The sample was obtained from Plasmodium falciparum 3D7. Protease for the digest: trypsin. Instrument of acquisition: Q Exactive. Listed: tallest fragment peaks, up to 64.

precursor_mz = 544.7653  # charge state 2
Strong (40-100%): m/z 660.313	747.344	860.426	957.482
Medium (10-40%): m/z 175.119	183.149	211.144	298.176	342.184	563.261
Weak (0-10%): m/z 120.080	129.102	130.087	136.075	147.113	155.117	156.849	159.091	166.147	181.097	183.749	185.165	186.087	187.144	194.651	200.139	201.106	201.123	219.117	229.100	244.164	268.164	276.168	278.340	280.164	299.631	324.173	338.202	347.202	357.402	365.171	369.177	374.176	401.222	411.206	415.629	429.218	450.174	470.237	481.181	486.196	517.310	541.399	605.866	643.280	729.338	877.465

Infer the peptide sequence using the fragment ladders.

The precursor ion at m/z 544.7653 carries charge 2+, so its neutral mass is 1087.516 Da.

y series, read from the C-terminus, beginning at water plus a proton (19.018):
y1 175.119: +156.101 = R
y3 450.174: +275.055 = a gap that fits C(+57.02) + D (order open)
y4 563.261: +113.087 = L/I
y5 660.313: +97.052 = P
y6 747.344: +87.031 = S
y7 860.426: +113.082 = L/I
y8 957.482: +97.056 = P
Mass difference, last y ion to MH+: 131.04 = M

b series, N-terminal residue first, counted from a proton (1.007):
b2 229.100: +228.093 = a gap that fits D + L/I, or E + V, or M + P, or N + N (order open)
b3 342.184: +113.084 = L/I
b4 429.218: +87.034 = S

These singly charged ions give only part of the sequence: MPLSPL(275.055 Da)R. L = Leu or Ile.

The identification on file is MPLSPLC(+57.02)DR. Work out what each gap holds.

The gap of 275.055 is C(+57.02)D, calculated 275.058.
Total: 1087.515 Da calculated, 1087.516 Da from the precursor.

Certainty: 99%
Peak identities: {"660.313": "y5", "747.344": "y6", "957.482": "y8", "860.426": "y7", "342.184": "b3", "183.149": "internal PL-28", "298.176": "internal PLS", "211.144": "internal PL", "175.119": "y1", "563.261": "y4", "201.106": "a2", "229.100": "b2", "470.237": "y8-18^2+", "429.218": "b4", "201.123": "internal LS", "365.171": "y6-18^2+", "729.338": "y6-18", "411.206": "b4-18", "450.174": "y3", "374.176": "y6^2+", "280.164": "internal PLS-18", "401.222": "a4", "324.173": "b3-18", "643.280": "y5-17"}